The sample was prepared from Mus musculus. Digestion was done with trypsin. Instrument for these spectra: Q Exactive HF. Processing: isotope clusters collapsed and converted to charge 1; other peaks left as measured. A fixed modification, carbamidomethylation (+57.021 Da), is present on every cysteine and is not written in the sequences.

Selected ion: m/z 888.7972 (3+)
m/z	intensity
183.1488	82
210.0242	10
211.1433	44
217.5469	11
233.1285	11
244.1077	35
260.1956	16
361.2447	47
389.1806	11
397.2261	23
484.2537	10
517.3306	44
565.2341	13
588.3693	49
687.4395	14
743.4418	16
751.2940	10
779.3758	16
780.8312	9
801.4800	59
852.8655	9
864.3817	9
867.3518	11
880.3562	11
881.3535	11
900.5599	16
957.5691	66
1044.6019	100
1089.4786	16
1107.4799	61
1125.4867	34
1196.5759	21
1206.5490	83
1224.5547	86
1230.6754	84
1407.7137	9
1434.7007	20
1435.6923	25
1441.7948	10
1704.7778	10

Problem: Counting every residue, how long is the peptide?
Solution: A total of 26 residues.

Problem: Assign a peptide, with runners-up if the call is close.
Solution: GWVLGEHGDSSVPIWSGVNVAGVTLK
Probability correct: 0.99
Alternative assignments: none in contention

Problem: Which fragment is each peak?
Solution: 183.1488: int(PI-CO), 211.1433: int(PI), 244.1077: b2, 260.1956: y2, 361.2447: y3, 484.2537: int(PIWS), 517.3306: y5, 588.3693: y6, 687.4395: y7, 779.3758: b7, 801.4800: y8, 900.5599: y9, 957.5691: y10, 1044.6019: y11, 1107.4799: b11-H2O, 1125.4867: b11, 1206.5490: b12-H2O, 1224.5547: b12, 1230.6754: y12, 1434.7007: b14, 1435.6923: b14 isotope

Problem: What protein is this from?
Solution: L-lactate dehydrogenase C chain (Ldhc, P00342), residues 187 to 212.

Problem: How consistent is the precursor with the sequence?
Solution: Referenced to the computed m/z of 888.7975, the error is -0.4 ppm.

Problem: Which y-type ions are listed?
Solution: y2, y3, y5, y6, y7, y8, y9, y10, y11 and y12.